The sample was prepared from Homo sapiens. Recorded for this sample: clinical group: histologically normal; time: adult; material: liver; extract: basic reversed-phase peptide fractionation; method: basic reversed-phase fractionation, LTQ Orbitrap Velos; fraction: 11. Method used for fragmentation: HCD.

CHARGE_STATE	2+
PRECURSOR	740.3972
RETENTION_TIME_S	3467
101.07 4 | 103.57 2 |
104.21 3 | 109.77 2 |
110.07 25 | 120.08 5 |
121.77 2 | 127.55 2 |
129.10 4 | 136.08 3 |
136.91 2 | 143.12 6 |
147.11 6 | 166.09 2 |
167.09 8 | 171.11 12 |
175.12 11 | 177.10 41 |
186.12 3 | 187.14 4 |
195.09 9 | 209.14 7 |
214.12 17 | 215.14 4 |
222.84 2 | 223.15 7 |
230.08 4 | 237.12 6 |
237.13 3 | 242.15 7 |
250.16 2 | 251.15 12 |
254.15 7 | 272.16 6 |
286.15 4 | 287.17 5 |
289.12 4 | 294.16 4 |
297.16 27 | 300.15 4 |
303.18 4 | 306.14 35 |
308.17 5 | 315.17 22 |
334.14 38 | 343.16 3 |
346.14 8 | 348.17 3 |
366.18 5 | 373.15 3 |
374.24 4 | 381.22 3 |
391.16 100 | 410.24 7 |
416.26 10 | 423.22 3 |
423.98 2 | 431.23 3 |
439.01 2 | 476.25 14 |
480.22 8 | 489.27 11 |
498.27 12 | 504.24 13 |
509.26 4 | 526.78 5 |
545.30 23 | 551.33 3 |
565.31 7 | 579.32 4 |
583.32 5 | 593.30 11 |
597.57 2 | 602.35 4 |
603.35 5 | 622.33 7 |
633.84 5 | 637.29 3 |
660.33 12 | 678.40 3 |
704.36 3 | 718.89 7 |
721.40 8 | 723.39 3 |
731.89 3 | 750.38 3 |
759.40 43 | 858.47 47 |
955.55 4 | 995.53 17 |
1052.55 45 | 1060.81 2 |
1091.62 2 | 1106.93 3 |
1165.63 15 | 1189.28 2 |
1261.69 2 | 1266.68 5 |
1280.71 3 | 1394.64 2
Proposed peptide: [+43.0058]-GLTLGHVVDEIQR
How sure: 99%
PTMs: carbamylation on the N-terminus
Elemental formula: C63H106N20O21
Precursor error: -2.9 ppm
Explained intensity: 52%
From protein: Peroxisomal bifunctional enzyme (EHHADH, Q08426)
Protein positions: 73-85
Stretches of unproven order: G1-L2
Assignments: 858.47 -> y7; 1052.55 -> y9; 759.40 -> y6; 297.16 -> b3-H2O; 110.07 -> imm(H); 545.30 -> y4; 315.17 -> b3; 214.12 -> b2; 995.53 -> y8; 1165.63 -> y10; 498.27 -> y8++; 660.33 -> y5; 171.11 -> internal-LG; 489.27 -> y8-H2O++; 175.12 -> y1; 416.26 -> y3; 195.09 -> internal-GH; 167.09 -> internal-GH-CO; 721.40 -> b7; 209.14 -> internal-HV-CO; 242.15 -> internal-IQ; 622.33 -> b6; 254.15 -> internal-TLG-H2O; 410.24 -> b4-H2O; 143.12 -> internal-LG-CO; 272.16 -> internal-TLG; 287.17 -> a3; 583.32 -> y10++; 1266.68 -> y11; 526.78 -> y9++; 308.17 -> internal-LGH; 633.84 -> y11++; 187.14 -> internal-LT-CO; 294.16 -> internal-GHV; 303.18 -> y2; 101.07 -> imm(Q); 286.15 -> y2-NH3; 215.14 -> internal-LT; 186.12 -> a2; 731.89 -> prec-NH3++; 237.13 -> internal-HV